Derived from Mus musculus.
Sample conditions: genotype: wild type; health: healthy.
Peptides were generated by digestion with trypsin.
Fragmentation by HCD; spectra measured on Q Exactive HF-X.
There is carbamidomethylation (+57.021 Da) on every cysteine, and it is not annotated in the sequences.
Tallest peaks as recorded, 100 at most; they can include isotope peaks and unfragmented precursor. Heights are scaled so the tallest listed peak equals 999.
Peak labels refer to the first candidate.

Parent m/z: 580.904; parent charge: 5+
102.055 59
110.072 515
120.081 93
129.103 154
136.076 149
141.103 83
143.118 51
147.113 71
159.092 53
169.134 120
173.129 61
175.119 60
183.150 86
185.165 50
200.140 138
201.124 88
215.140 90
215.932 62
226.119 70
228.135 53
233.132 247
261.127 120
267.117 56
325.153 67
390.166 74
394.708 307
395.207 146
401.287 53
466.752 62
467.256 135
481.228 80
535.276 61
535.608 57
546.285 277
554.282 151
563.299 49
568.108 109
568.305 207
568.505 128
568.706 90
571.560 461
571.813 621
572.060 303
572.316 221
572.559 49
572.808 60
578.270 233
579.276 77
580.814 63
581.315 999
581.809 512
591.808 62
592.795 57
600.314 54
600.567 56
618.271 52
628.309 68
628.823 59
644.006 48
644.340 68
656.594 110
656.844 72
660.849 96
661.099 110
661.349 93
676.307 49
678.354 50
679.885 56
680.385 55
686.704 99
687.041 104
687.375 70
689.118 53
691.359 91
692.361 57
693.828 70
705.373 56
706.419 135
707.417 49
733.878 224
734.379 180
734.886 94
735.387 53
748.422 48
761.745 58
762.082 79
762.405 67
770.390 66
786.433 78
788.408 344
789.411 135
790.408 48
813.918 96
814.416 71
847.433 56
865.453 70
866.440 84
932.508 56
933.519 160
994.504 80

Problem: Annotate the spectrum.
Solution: 175.119 = y1; 578.270 = y6; 691.359 = y7; 788.408 = y8; 394.708 = y8(2+); 591.808 = y12(2+); 705.373 = y15(2+); 733.878 = y16(2+); 535.276 = y17(3+); 644.006 = y20(3+); 686.704 = y21(3+); 761.745 = y23(3+); 261.127 = b2; 390.166 = b3; 618.271 = b5; 592.795 = b10(2+); 770.390 = y8-18; 554.282 = b5-64; 233.132 = a2; 228.135 = int. GAV; 102.055 = Imm-E; 110.072 = Imm-H; 395.207 = y8(2+) isotope; 535.608 = y17(3+) isotope; 579.276 = y6 isotope; 644.340 = y20(3+) isotope; 687.041 = y21(3+) isotope; 687.375 = y21(3+) 2nd isotope; 692.361 = y7 isotope; 734.379 = y16(2+) isotope; 734.886 = y16(2+) 2nd isotope; 735.387 = y16(2+) 3rd isotope; 762.082 = y23(3+) isotope; 789.411 = y8 isotope; 790.408 = y8 2nd isotope

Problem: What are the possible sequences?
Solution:
- M[Oxidation]LEIDPQKVNIHGGAVSLGHPIGMSGAR: secure

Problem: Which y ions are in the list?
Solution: y1, y6, y7, y8, y12, y15, y16, y17, y20, y21 and y23.